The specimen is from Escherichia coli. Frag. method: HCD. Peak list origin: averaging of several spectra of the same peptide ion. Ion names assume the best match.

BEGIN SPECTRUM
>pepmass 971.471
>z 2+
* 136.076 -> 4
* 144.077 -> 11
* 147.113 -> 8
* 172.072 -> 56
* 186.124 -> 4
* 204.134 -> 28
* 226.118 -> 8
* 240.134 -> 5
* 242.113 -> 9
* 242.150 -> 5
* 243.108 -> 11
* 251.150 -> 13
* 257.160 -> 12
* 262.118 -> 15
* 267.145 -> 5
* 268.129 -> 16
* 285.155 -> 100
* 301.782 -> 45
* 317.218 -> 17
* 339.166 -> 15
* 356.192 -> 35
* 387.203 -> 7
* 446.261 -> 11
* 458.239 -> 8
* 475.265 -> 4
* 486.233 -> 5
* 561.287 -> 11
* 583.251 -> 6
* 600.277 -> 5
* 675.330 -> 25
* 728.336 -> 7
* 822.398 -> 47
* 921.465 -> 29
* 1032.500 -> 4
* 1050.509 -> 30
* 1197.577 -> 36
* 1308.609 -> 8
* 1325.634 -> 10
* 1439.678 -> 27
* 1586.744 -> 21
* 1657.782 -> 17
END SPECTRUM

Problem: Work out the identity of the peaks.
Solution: 147.113 -> y1; 204.134 -> y2; 317.218 -> y3; 446.261 -> y4; 561.287 -> y5; 675.330 -> y6; 822.398 -> y7; 921.465 -> y8; 1050.509 -> y9; 1197.577 -> y10; 1325.634 -> y11; 1439.678 -> y12; 1586.744 -> y13; 1657.782 -> y14; 172.072 -> b2; 285.155 -> b3; 356.192 -> b4; 186.124 -> y2-H2O; 1032.500 -> y9-H2O; 1308.609 -> y11-NH3; 267.145 -> b3-H2O; 268.129 -> b3-NH3; 339.166 -> b4-NH3; 486.233 -> b5-NH3; 600.277 -> b6-NH3; 728.336 -> b7-NH3; 144.077 -> a2; 257.160 -> a3; 242.150 -> int GLA; 243.108 -> int NQ; 262.118 -> int FN

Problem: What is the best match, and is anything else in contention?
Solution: NGLAFNQFEVFNDELGK (near certain)

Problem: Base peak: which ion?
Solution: The signal at m/z 285.155 corresponds to b3, namely the first 3 residues (NGL), charge 1+.

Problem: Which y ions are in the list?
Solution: y1, y2, y3, y4, y5, y6, y7, y8, y9, y10, y11, y12, y13 and y14.

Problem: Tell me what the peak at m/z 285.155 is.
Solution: m/z: 285.155 | Ion: b3 | Description: the first 3 residues (NGL), charge 1+